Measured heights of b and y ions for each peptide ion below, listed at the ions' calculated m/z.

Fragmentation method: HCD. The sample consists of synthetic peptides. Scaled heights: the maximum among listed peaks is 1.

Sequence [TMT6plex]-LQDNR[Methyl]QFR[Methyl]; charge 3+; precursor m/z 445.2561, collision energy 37
[189.1346,0.290] y1
[317.6928,0.010] y4²⁺
[336.2030,0.120] y2
[343.2543,0.180] b1
[374.7143,1.000] y5²⁺
[432.2278,0.020] y6²⁺
[435.7534,0.050] b5²⁺
[464.2616,0.170] y3
[471.3128,0.130] b2
[496.2570,0.050] y7²⁺
[499.7827,0.030] b6²⁺
[573.3169,0.020] b7²⁺
[586.3398,0.480] b3
[700.3827,0.040] b4

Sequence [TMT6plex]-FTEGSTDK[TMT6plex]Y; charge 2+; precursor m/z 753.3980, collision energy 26
[377.2386,0.290] b1
[478.2863,0.130] b2
[539.3391,1.000] y2
[607.3289,0.280] b3
[654.3660,0.070] y3
[662.8611,0.370] b8²⁺
[664.3503,0.070] b4
[751.3824,0.090] b5
[755.4137,0.100] y4
[842.4457,0.060] y5
[852.4301,0.060] b6
[899.4672,0.400] y6
[967.4570,0.970] b7
[1028.5098,0.160] y7
[1129.5575,0.410] y8

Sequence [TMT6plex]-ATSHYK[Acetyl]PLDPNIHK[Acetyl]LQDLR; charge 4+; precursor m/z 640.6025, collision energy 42
[175.1190,0.240] y1
[288.2030,1.000] y2
[301.2073,0.080] b1
[313.6766,0.270] b4²⁺
[395.2083,0.060] b5²⁺
[402.2550,0.150] b2
[403.2299,0.070] y3
[476.2722,0.070] y7²⁺
[480.2610,0.350] b6²⁺
[489.2870,0.440] b3
[528.7874,0.020] b7²⁺
[531.2885,0.080] y4
[532.8142,0.020] y8²⁺
[585.3295,0.020] b8²⁺
[589.8356,0.020] y9²⁺
[626.3459,0.390] b4
[638.3621,0.090] y10²⁺
[642.8429,0.140] b9²⁺
[644.3726,0.200] y5
[748.3907,0.020] b11²⁺
[789.4092,0.130] b5
[814.4781,0.210] y6
[951.5370,0.170] y7
[959.5148,0.090] b6
[1064.6211,0.040] y8
[1178.6641,0.020] y9
[1275.7168,0.070] y10
[1284.6786,0.010] b9

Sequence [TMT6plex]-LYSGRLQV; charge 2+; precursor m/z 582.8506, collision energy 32
[118.0863,0.060] y1
[246.1448,0.210] y2
[343.2543,1.000] b1
[359.2289,0.090] y3
[403.7397,0.880] b5²⁺
[460.2818,0.240] b6²⁺
[506.3176,0.410] b2
[524.3110,0.900] b7²⁺
[572.3515,0.130] y5
[593.3496,0.250] b3
[650.3711,0.150] b4
[659.3835,0.280] y6
[806.4722,0.030] b5
[822.4468,0.810] y7

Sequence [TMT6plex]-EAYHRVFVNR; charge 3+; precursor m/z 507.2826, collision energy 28
[175.1190,1.000] y1
[289.1619,0.050] y2
[359.2128,0.180] b1
[365.6897,0.100] b4²⁺
[388.2303,0.100] y3
[395.7378,0.070] y6²⁺
[430.2499,0.250] b2
[443.7403,0.380] b5²⁺
[464.2672,0.110] y7²⁺
[493.2745,0.230] b6²⁺
[535.2987,0.330] y4
[545.7989,0.060] y8²⁺
[566.8087,0.280] b7²⁺
[581.3174,0.380] y9²⁺
[593.3132,0.490] b3
[616.3429,0.280] b8²⁺
[634.3671,0.530] y5
[673.3644,0.730] b9²⁺
[730.3721,0.090] b4

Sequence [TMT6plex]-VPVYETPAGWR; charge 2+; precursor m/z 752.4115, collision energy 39
[175.1190,0.170] y1
[329.2386,1.000] b1
[361.1983,0.030] y2
[418.2197,0.040] y3
[426.2914,0.040] b2
[490.2352,0.010] y8²⁺
[525.3598,0.070] b3
[586.3096,0.160] y5
[588.2958,0.010] y10²⁺
[687.3573,0.210] y6
[688.4232,0.030] b4
[816.3999,0.060] y7
[817.4657,0.070] b5
[918.5134,0.050] b6
[979.4632,0.110] y8
[1078.5316,0.040] y9
[1086.6033,0.010] b8
[1143.6248,0.020] b9
[1175.5844,0.860] y10

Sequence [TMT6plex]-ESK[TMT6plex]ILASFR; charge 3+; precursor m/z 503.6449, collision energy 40
[175.1190,1.000] y1
[322.1874,0.110] y2
[359.2128,0.250] b1
[402.2550,0.500] b3²⁺
[409.2194,0.090] y3
[446.2448,0.100] b2
[458.7970,0.730] b4²⁺
[480.2565,0.200] y4
[515.3391,0.780] b5²⁺
[532.3449,0.060] y7²⁺
[550.8576,0.740] b6²⁺
[575.8609,0.350] y8²⁺
[593.3406,0.280] y5
[594.3737,0.430] b7²⁺
[706.4246,0.160] y6
[916.5868,0.030] b4

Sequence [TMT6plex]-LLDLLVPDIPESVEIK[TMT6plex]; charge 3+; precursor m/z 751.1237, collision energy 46
[343.2543,0.160] b1
[376.2757,0.300] y1
[456.3383,0.090] b2
[489.3598,0.200] y2
[571.3653,1.000] b3
[618.4024,0.170] y3
[684.4493,0.570] b4
[717.4708,0.050] y4
[797.5334,0.420] b5
[804.5028,0.090] y5
[896.6018,0.100] b6
[933.5454,0.030] y6
[1030.5981,0.070] y7
[1108.6815,0.030] b8

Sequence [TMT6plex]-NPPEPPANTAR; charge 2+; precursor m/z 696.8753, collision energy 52
[175.1190,0.500] y1
[246.1561,0.140] y2
[315.1719,0.090] y6²⁺
[344.2131,1.000] b1
[347.2037,0.070] y3
[363.6983,0.080] y7²⁺
[428.2196,0.010] y8²⁺
[441.2659,0.190] b2
[461.2467,0.070] y4
[532.2838,0.070] y5
[629.3365,0.210] y6
[667.3613,0.300] b4
[726.3893,0.510] y7
[855.4319,0.020] y8
[952.4847,0.040] y9
[1049.5375,0.030] y10

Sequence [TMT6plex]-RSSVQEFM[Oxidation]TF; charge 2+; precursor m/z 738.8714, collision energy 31
[166.0863,0.192] y1
[267.1339,0.385] y2
[386.2713,0.077] b1
[394.2348,0.115] b5²⁺
[414.1693,0.077] y3
[458.7561,0.731] b6²⁺
[473.3033,0.077] b2
[532.2903,1.000] b7²⁺
[560.3354,0.115] b3
[605.8080,0.923] b8²⁺
[656.3318,0.385] b9²⁺
[659.4038,0.115] b4
[787.4623,0.231] b5
[916.5049,0.654] b6
[1063.5734,0.461] b7
[1210.6088,0.154] b8

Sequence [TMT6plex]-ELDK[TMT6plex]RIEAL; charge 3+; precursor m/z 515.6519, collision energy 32
[132.1019,0.059] y1
[203.1390,0.029] y2
[359.2128,0.059] b1
[472.2969,0.088] b2
[472.7945,0.029] b4²⁺
[479.8160,1.000] y6²⁺
[587.3238,0.471] b3
[593.8715,0.059] y8²⁺

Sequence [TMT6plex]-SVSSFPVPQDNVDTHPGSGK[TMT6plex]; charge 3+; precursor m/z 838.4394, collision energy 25
[317.2022,0.029] b1
[337.7054,0.044] y5²⁺
[376.2757,0.074] y1
[406.2348,0.074] y6²⁺
[416.2707,0.029] b2
[433.2972,0.029] y2
[456.7587,0.162] y7²⁺
[503.3027,0.029] b3
[514.2722,0.059] y8²⁺
[520.3292,0.029] y3
[563.8063,0.044] y9²⁺
[577.3507,0.074] y4
[590.3347,0.059] b4
[620.8278,0.147] y10²⁺
[674.4034,1.000] y5
[678.3412,0.029] y11²⁺
[737.4031,0.265] b5
[790.8970,0.500] y13²⁺
[811.4623,0.074] y6
[834.4559,0.059] b6
[888.9575,0.132] y15²⁺
[920.4574,0.323] b15²⁺
[933.5243,0.574] b7
[962.4918,0.044] y16²⁺
[1027.5370,0.103] y8
[1049.5238,0.029] y18²⁺
[1158.6356,0.044] b9
[1273.6626,0.074] b10
[1580.7866,0.044] y13
[1601.8009,0.074] b13
[1702.8485,0.029] b14